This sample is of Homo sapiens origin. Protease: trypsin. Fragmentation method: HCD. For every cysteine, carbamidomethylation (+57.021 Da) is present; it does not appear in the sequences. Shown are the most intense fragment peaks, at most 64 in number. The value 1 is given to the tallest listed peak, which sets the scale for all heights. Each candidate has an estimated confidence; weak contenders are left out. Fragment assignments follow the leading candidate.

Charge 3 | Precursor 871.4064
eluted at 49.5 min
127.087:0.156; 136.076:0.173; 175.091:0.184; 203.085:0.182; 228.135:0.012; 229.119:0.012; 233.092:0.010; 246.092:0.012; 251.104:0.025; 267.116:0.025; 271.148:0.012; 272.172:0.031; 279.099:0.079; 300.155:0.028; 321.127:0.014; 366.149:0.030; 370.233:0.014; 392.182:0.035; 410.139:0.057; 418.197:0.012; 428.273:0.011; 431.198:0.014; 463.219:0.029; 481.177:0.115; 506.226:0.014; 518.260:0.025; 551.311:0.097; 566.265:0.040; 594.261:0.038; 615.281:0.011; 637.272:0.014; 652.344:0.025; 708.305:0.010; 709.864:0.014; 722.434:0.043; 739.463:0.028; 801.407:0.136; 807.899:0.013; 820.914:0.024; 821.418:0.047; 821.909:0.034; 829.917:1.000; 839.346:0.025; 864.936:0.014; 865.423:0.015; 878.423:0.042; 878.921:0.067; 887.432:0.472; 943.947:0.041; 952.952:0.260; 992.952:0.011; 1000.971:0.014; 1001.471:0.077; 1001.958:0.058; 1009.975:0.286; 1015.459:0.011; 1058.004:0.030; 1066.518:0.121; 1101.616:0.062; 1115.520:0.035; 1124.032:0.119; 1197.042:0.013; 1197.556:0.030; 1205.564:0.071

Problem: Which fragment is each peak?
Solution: y2 +PR at 272.172; y3 +R at 428.273; y6 +PLT at 739.463; y6++ at 370.233; y9 +FTN at 1101.616; y9++ at 551.311; y11++ +SD at 652.344; y14++ +PSN at 801.407; y15++ +G at 829.917; y16++ +N(deam) at 887.432; y17++ +M at 952.952; y18++ +N at 1009.975; y19++ +L at 1066.518; y20++ +D at 1124.032; y21++ +Y at 1205.564; b2 +AM at 203.085; b3 +Y at 366.149; b4 +D at 481.177; b5 +L at 594.261; b6 +N at 708.305; b7 +M at 839.346; y6-NH3 at 722.434; y15-H2O++ at 820.914; y16-H2O++ at 878.423; y16-NH3++ at 878.921; y17-H2O++ at 943.947; y18-H2O++ at 1000.971; y19-NH3++ at 1058.004; y20-NH3++ at 1115.520; y21-NH3++ at 1197.042; a2 at 175.091; a5 at 566.265; int(LN) at 228.135; int(DL) at 229.119; int(NM) at 246.092; int(YD-CO) at 251.104; int(YD) at 279.099; int(YDL) at 392.182; int(MYD) at 410.139; int(YDLN) at 506.226; imm. Y at 136.076; y15-H2O++ isotope at 821.418

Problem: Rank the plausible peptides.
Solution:
1. AMYDLNMN(deam)GPSNSDFTNPLTRPR (confident, 99%)